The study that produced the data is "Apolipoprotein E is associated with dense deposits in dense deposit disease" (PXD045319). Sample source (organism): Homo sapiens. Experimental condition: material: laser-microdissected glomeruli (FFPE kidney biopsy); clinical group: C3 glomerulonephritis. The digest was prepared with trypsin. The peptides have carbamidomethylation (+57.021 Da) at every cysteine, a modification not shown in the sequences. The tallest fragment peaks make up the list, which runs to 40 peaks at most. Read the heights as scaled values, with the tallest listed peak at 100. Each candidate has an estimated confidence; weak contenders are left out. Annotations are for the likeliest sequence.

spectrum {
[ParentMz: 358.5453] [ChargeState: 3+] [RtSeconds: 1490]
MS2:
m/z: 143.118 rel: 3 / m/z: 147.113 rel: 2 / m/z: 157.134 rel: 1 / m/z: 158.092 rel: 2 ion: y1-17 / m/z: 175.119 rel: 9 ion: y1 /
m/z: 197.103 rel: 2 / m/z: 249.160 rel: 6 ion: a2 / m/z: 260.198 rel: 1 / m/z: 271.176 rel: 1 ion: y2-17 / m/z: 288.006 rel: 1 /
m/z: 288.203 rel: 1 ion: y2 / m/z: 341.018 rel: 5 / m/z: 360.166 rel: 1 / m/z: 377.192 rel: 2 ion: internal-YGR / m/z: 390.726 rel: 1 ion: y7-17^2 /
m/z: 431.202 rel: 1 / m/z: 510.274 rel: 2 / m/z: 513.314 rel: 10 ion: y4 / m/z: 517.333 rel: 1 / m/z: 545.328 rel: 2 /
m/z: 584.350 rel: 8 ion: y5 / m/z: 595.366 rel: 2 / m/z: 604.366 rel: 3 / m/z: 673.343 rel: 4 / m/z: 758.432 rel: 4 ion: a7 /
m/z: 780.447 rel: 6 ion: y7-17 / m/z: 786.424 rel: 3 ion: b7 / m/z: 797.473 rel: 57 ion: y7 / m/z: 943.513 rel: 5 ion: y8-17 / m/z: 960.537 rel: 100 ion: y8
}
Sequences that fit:
#1 LYGRAPQLR, probability 99%
Molecular formula: C48H80N16O12; Calculated monoisotopic mass: 1072.6142 Da; Bond coverage: 6 of 8; Protein match: Protein AMBP (AMBP, P02760); Residues: 150-158; Precursor neutral mass: 1072.614 Da; Residues whose order the peaks leave open: G3-R4, P6-Q7